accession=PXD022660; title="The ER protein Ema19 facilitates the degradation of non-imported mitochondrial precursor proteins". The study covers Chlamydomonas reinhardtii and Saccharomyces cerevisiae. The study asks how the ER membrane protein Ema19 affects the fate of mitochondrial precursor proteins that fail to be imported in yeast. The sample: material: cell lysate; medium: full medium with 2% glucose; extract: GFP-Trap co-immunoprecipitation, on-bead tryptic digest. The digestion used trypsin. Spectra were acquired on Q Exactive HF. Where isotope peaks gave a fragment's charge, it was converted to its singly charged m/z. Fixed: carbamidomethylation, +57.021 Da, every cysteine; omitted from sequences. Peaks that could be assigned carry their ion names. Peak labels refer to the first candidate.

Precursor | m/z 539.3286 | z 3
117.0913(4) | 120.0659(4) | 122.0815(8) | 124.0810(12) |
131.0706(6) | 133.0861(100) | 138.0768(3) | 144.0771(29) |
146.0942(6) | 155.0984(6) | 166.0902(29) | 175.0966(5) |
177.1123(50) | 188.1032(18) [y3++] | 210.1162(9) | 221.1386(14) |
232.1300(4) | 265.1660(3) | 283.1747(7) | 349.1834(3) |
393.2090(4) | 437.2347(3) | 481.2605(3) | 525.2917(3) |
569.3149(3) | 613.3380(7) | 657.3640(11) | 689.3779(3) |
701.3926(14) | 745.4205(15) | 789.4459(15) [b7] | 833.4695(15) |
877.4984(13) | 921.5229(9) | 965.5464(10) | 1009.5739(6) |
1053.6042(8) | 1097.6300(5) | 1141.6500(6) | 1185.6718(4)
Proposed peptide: YQLLVATLLLLAER
Est. probability: 0.40
Precursor neutral mass: 1614.964 Da